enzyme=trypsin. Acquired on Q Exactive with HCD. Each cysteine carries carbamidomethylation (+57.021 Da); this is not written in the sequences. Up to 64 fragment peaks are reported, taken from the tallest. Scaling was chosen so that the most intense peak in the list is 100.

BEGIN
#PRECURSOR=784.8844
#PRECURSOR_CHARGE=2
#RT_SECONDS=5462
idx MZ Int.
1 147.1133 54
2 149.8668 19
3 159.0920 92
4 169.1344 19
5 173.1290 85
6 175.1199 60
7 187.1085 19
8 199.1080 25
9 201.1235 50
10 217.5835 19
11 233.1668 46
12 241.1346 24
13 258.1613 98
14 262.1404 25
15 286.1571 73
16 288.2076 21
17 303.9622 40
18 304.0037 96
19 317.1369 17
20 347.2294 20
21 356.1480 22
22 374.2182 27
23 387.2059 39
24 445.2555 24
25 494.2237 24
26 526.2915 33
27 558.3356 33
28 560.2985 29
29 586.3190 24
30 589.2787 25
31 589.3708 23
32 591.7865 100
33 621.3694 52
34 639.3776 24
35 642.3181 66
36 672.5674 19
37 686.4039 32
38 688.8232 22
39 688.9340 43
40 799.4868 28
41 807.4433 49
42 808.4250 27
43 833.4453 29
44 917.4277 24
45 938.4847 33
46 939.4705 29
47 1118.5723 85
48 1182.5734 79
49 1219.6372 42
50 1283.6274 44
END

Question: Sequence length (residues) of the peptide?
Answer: Residue count: 13.

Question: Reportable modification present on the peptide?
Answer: Yes, namely oxidation on M5.

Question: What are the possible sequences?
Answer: {"WVTPM(ox)MGELYGLR": "95%"}

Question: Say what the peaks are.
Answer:
ion	m/z
W immonium	159.09
y1	175.12
a2	258.16
b2	286.16
y2	288.21
b3	387.21
y10(2+)	591.79
y5	621.37
y11(2+)	642.32
y7	807.44
y8	938.48
y10-64	1118.57
y10	1182.57
y11	1283.63

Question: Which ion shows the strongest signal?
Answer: The peak at m/z 591.7865 is y10(2+): the last 10 residues (PMMGELYGLR), charge 2+.

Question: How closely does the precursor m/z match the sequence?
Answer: Theory gives m/z 784.8836; the error is then +1.0 ppm.

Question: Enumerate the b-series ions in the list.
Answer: b2 and b3.

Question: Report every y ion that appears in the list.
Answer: y1, y2, y5, y7, y8, y10 and y11.